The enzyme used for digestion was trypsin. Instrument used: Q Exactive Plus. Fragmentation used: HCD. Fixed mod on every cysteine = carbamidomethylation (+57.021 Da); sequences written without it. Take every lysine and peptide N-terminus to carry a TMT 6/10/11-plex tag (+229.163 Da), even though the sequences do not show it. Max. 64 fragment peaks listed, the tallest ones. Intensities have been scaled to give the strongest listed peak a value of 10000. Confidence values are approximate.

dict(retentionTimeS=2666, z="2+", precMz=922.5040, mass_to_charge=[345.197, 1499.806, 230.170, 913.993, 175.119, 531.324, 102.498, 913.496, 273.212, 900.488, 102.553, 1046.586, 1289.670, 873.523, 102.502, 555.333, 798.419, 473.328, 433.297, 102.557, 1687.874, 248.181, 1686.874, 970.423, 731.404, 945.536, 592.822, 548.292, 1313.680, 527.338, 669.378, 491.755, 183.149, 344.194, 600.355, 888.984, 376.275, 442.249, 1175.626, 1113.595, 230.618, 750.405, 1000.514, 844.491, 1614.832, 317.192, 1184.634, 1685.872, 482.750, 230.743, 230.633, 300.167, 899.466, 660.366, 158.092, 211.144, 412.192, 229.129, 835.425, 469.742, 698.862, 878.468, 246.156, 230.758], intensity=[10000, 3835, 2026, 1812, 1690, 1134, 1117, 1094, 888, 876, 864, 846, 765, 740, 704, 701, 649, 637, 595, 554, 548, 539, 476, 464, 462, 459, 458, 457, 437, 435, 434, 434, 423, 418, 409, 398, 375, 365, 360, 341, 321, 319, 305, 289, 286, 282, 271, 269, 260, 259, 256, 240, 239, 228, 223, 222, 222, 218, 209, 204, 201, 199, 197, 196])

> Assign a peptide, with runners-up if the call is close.
DPINETTLAETLAAR
Chance of being right: 0.99
Close rivals: nothing close

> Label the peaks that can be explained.
y1 at 175.12 | y2 at 246.16 | y3 at 317.19 | y5 at 531.32 | y6 at 660.37 | y7 at 731.40 | y8 at 844.49 | y9 at 945.54 | y10 at 1046.59 | y11 at 1175.63 | y12 at 1289.67 | y14 at 1499.81 | y14++ at 750.41 | b1 at 345.20 | b2 at 442.25 | b3 at 555.33 | b4 at 669.38 | b5 at 798.42 | b6 at 899.47 | b7 at 1000.51 | b8 at 1113.60 | b9 at 1184.63 | b10 at 1313.68 | y1-NH3 at 158.09 | y2-NH3 at 229.13 | y3-NH3 at 300.17 | a3 at 527.34 | parent-H2O++ at 913.50 | parent-NH3++ at 913.99 | int(PI-CO) at 183.15 | int(PI) at 211.14 | cleaved tag at 230.17